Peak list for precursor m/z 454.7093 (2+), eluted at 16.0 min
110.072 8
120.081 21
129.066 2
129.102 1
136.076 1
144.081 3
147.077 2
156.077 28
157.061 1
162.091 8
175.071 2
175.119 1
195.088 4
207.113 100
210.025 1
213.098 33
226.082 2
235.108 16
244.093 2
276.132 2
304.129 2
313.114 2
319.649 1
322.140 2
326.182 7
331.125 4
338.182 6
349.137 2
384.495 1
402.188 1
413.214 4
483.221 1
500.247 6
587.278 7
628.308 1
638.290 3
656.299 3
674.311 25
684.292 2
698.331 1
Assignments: y_1 at 156.077 | y_2 at 213.098 | y_3 at 326.182 | y_4 at 413.214 | y_4²⁺ at 207.113 | y_5 at 500.247 | y_6 at 587.278 | y_7 at 674.311 | b_2 at 235.108 | b_3 at 322.140 | y_2-H2O at 195.088 | y_7-H2O at 656.299 | y_8-H2O²⁺ at 402.188 | b_3-H2O at 304.129 | internal SS-CO at 147.077 | internal SS-H2O at 157.061 | internal SS at 175.071 | internal SSSS at 349.137 | immonium H at 110.072 | immonium F at 120.081
Shortlist:
#1 SFSSSSIGH - 0.99
PTMs: none; Elemental formula: C38H57N11O15; Share of listed intensity explained: 85%; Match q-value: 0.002; Precursor neutral mass: 907.404 Da; Order not fixed by the main ion series: S1-F2

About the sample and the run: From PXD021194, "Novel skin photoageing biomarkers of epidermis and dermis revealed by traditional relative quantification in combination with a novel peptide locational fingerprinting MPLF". Derived from Homo sapiens. Conditions of this sample: material: skin epidermis. The digest was prepared with trypsin. Recorded with HCD fragmentation (instrument: Q Exactive).